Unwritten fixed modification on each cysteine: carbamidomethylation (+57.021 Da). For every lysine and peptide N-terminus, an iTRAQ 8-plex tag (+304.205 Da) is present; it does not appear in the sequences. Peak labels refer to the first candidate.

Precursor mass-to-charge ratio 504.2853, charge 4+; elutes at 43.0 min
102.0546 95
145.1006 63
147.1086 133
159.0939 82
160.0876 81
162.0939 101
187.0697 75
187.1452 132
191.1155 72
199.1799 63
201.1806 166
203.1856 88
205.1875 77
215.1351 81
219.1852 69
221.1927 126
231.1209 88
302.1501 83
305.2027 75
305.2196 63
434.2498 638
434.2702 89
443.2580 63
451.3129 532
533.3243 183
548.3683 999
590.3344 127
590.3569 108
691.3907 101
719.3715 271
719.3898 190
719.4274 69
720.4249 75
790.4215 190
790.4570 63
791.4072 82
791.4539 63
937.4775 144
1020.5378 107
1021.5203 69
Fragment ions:
m/z 451.31: y1 +K
m/z 548.37: y2 +P
m/z 434.25: b1 +E
m/z 533.32: b2 +V
m/z 590.33: b3 +G
m/z 719.39: b4 +E
m/z 790.42: b5 +A
m/z 937.48: b6 +F
m/z 1020.54: b7-18
m/z 691.39: a4
m/z 187.07: int GE
m/z 215.14: int TI
m/z 102.05: Imm-E
Proposed peptides:
1. EVGEAFTILSDPK [0.99]
PTMs: only the fixed ones; Calculated mass: 2013.1244 Da; Precursor error: -6.1 ppm; Organism: Mus musculus

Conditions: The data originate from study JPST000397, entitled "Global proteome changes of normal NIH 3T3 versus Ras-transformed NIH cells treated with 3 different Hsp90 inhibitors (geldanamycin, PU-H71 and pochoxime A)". The biological material was derived from Mus musculus. Conditions of this sample: material: cultured fibroblast cells; time: 24 h treatment; medium: DMEM with 10% fetal bovine serum; mixed in run: normal NIH-3T3 and Ras-transformed NIH-3T3 cells treated with vehicle (DMSO), geldanamycin, PU-H71 or pochoxime A. Protein cleavage by trypsin. Instrument | TripleTOF 5600.